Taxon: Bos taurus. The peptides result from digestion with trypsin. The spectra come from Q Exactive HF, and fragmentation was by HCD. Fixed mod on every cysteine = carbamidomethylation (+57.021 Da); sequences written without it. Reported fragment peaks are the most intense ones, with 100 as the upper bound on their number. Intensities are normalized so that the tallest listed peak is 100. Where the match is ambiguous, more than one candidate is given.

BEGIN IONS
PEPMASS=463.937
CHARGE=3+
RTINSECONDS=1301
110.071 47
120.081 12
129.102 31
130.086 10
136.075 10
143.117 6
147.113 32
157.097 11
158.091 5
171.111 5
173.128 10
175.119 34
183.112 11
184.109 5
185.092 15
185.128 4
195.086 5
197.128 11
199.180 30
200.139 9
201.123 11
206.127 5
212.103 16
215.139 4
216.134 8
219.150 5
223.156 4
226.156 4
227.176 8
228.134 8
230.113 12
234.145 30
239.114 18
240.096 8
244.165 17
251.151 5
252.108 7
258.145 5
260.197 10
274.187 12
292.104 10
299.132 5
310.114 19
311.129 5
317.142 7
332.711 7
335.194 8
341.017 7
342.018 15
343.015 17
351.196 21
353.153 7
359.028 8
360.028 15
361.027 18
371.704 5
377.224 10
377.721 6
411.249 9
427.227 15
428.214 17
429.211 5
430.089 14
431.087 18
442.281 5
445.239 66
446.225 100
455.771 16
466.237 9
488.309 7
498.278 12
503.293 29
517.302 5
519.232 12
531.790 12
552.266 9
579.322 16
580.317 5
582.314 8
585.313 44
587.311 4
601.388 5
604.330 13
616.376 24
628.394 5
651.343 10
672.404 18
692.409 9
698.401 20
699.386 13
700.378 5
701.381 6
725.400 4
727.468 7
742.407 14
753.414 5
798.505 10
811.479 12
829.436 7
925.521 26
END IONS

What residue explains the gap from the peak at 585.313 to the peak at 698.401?
The match is leucine or isoleucine (L/I): gap 113.088, residue mass 113.084.

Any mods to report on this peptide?
No.

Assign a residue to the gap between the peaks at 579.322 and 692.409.
The residue matching the gap of 113.087 is leucine or isoleucine (L/I), residue mass 113.084.

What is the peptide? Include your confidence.
LLTHNLLSSHVR (prob. 0.99)

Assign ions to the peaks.
- immonium H, 110.071
- y5, 585.313
- y1, 175.119
- a2, 199.180
- y8, 925.521
- y6, 698.401
- b5, 579.322
- y2, 274.187
- y4, 498.278
- y7, 811.479
- y9 2+, 531.790
- b6, 692.409
- int(LTHN), 466.237
- y3, 411.249
- b2, 227.176
- y10 2+, 582.314
- y1-NH3, 158.091
- y3 2+, 206.127

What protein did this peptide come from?
Multifunctional methyltransferase subunit TRM112-like protein (TRMT112, Q2KIA2), residues 3 to 14.

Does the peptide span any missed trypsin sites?
The peptide contains none.